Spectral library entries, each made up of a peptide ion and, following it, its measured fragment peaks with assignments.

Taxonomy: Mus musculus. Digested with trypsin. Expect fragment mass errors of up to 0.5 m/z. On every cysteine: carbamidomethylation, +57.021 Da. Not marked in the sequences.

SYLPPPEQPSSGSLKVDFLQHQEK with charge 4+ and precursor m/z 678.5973
157.1 14
158.0 15
167.1 17
185.2 14
195.1 23
199.2 16
223.1 100 a2
224.1 13
227.1 25
244.2 15
245.1 13
251.1 73 b2
252.1 14
258.2 14 y2-H2O
278.1 15
320.1 14
356.1 22
364.1 17
375.2 14
393.2 15
421.1 13
452.3 17
486.3 15
504.4 17
522.3 18
541.4 21 y4
549.4 23
550.4 14
563.7 13
600.9 16
604.5 14
614.4 13
615.3 14
636.2 20
642.6 13
652.4 14
657.2 24
660.4 18
661.3 23
662.2 15
664.7 19
669.6 21
670.3 13
746.2 13
751.3 65 y20+++
752.3 17
756.5 17
777.9 13
783.7 40 y21+++
784.5 16
808.7 18 y14++
834.4 13 b16++
900.8 38 y16++
901.7 16
929.5 21 y7
964.5 15 y17++
1044.5 39 y8
1045.6 17 y8 isotope
1077.7 48 y19++
1078.7 17
1097.6 14
1125.9 15
1143.7 16 y9
1144.6 13 y9 isotope
Probability: 99%

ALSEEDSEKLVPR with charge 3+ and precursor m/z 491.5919
129.1 38
130.1 23
147.1 22
157.1 100 y1-H2O or a2
175.1 25 y1
185.1 40 b2
189.1 38
199.2 28
217.1 39
230.1 19
232.2 14
242.3 16
251.1 33
255.1 16
259.1 12
260.2 17
262.1 13
272.1 52 b3 or y2
273.1 13
276.2 14
305.6 17
346.1 18
371.3 33 y3
399.3 15
403.1 15
404.2 12
407.2 20
415.0 16 y7++
416.8 15
425.1 13
442.3 16
443.3 13
456.1 14
462.3 22
464.9 17
472.7 34 y8++
473.8 26
474.6 19
484.3 44 y4
485.2 12 y4 isotope
512.3 17 b5-H2O
527.8 18
536.6 40 y9++
537.5 27
575.4 19
592.4 14 b11-H2O++ or y10-H2O++
601.4 13 b11++ or y10++
612.5 39 y5
640.5 22
641.4 15
644.8 55 y11++
645.5 40
649.9 15 b12++
665.4 14
741.5 17 y6
752.4 26
753.4 12
828.6 26 y7
829.5 14 y7 isotope
832.5 19
943.6 24 y8
944.6 18
1072.6 29 y9
1073.6 21 y9 isotope
Probability: 99%

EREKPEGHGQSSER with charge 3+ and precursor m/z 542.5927
175.2 19 y1
269.1 13
327.3 13
392.0 18
400.9 33 y7++
405.8 15
407.1 13
408.5 15
410.8 13
411.9 30
414.3 25
415.0 13
427.0 19
429.2 42 y8++
433.3 14
438.6 15
443.3 25
444.9 16
451.1 18
452.9 19
457.3 14
459.7 15
463.0 23
464.9 15
468.4 73
469.6 16
471.1 18
473.3 30 b8-H2O++
474.4 14
478.3 31 y4
479.4 17
480.5 23
481.1 13
482.4 43 b8++
483.2 26
488.0 14
488.9 13
495.4 18
499.8 36 y13+++
501.9 17
506.8 33
509.3 13
510.7 16
514.3 20
515.2 14
517.0 13
524.3 41
525.0 38
533.1 24
536.9 78 precursor-H2O+++
537.9 17
544.6 16
560.8 23
606.4 17 y5 or y11++
628.3 15
663.4 100 y6
664.4 26 y6 isotope
665.3 13
685.3 16
726.5 13 b13++
769.6 21 b6
826.5 16 b7
827.6 13
857.4 13 y8
Probability: 99%

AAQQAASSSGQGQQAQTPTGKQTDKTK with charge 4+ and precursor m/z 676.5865
186.2 43
200.2 27
257.2 27
271.1 35 b3
297.1 28
311.0 26
328.2 34
382.2 40
399.2 27 b4
425.2 37
453.3 35 y8++ or b5-NH3
468.3 28
470.3 52 b5
476.8 25
499.8 27
506.2 25
522.6 24
541.4 35 b6
542.5 25
543.4 33
549.8 25
552.3 64
553.0 32
556.9 37
560.7 27
579.0 24
581.2 26
582.6 26
592.4 35 y5
593.5 25
596.3 25
599.5 29
602.7 28
604.1 25
609.6 31
614.5 27
623.3 27
628.4 25 b7
644.6 44
645.8 26
658.3 73
659.1 57
667.3 39
668.0 34
702.6 95 y13++
703.4 35
728.1 30
748.9 25
757.9 100
758.9 36
766.3 28 y14++
767.1 59
800.5 32
813.6 28
821.7 35
830.7 26 y15++
841.7 27
850.3 51
859.2 92 y16++
860.1 49
914.7 26
951.7 35 y18++
1103.7 100 y10
1104.7 62 y10 isotope
Probability: 99%

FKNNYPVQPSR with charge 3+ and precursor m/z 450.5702
120.1 40 immonium F
129.2 45
130.2 25
136.1 94 immonium Y
147.1 15
155.1 11
158.1 11 y1-NH3
159.1 20
169.1 26
175.1 46 y1
197.1 18
229.1 15
231.1 11
235.1 17
241.1 16
255.2 16
262.2 17 y2
272.2 100
276.1 15 b2
304.2 10
311.5 27
312.4 13
313.2 12
320.4 32
325.2 15
337.3 11
338.3 14
340.3 11
341.2 13 y3-H2O
342.2 21 y6++ or y3-NH3
343.2 13
352.1 11
359.3 100 y3
360.3 34 y3 isotope
364.5 12
368.0 27
368.9 46
374.3 14
385.3 13
390.3 13 b3
392.2 15
393.5 11
415.3 12
432.4 12 b7++
433.2 29
469.3 29 y4-H2O
470.3 39 y4-NH3
487.3 69 y4
488.3 20 y4 isotope
529.3 11
566.3 10
586.4 45 y5
587.3 10 y5 isotope
601.4 24
619.2 24
650.3 14
666.4 14
667.3 19 b5
674.4 14
675.5 14
676.5 12
683.5 40 y6
684.5 13 y6 isotope
700.4 11
Probability: 99%